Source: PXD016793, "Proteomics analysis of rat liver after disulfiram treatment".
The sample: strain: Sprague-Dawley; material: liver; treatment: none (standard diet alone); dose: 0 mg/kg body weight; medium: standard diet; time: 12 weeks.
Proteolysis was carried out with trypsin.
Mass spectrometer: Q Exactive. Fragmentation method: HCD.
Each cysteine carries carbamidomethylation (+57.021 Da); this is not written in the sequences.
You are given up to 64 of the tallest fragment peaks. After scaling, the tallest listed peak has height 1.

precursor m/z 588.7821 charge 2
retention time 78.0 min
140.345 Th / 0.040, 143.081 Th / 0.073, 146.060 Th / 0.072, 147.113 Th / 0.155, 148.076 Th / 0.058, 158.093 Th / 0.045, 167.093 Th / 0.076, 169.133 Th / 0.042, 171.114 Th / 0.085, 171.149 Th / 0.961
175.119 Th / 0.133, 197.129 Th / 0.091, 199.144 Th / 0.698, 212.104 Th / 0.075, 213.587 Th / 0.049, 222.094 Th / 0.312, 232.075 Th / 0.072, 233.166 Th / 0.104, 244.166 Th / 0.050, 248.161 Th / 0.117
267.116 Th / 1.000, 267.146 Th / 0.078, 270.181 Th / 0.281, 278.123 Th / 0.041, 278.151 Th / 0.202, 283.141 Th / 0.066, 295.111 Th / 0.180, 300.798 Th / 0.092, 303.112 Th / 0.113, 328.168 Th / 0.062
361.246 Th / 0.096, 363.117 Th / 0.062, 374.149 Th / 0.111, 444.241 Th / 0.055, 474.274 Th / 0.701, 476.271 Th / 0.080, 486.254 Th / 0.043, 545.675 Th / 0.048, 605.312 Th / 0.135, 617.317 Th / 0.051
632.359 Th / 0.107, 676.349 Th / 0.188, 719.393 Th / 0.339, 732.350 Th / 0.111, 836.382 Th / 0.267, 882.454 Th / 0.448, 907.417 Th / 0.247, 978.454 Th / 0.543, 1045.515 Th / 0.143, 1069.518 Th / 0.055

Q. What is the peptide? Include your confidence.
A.
* MYYSGVDLTK, 0.99

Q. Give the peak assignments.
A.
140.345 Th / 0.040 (none), 143.081 Th / 0.073 (none), 146.060 Th / 0.072 (none), 147.113 Th / 0.155 (y1), 148.076 Th / 0.058 (none), 158.093 Th / 0.045 (none), 167.093 Th / 0.076 (none), 169.133 Th / 0.042 (none), 171.114 Th / 0.085 (none), 171.149 Th / 0.961 (none)
175.119 Th / 0.133 (none), 197.129 Th / 0.091 (none), 199.144 Th / 0.698 (none), 212.104 Th / 0.075 (none), 213.587 Th / 0.049 (none), 222.094 Th / 0.312 (none), 232.075 Th / 0.072 (none), 233.166 Th / 0.104 (none), 244.166 Th / 0.050 (none), 248.161 Th / 0.117 (y2)
267.116 Th / 1.000 (a2), 267.146 Th / 0.078 (none), 270.181 Th / 0.281 (none), 278.123 Th / 0.041 (none), 278.151 Th / 0.202 (none), 283.141 Th / 0.066 (none), 295.111 Th / 0.180 (b2), 300.798 Th / 0.092 (none), 303.112 Th / 0.113 (none), 328.168 Th / 0.062 (none)
361.246 Th / 0.096 (y3), 363.117 Th / 0.062 (none), 374.149 Th / 0.111 (none), 444.241 Th / 0.055 (none), 474.274 Th / 0.701 (none), 476.271 Th / 0.080 (y4), 486.254 Th / 0.043 (none), 545.675 Th / 0.048 (none), 605.312 Th / 0.135 (none), 617.317 Th / 0.051 (none)
632.359 Th / 0.107 (y6), 676.349 Th / 0.188 (none), 719.393 Th / 0.339 (y7), 732.350 Th / 0.111 (none), 836.382 Th / 0.267 (none), 882.454 Th / 0.448 (y8), 907.417 Th / 0.247 (none), 978.454 Th / 0.543 (none), 1045.515 Th / 0.143 (y9), 1069.518 Th / 0.055 (none)
Another precursor seems to contribute: VVAACAMPVMK (2+, m/z 588.80): b2 199.14, b3 270.18, y2 278.15, y4 474.27, y5 605.31, y6 676.35, y7 836.38, y8 907.42, y9 978.45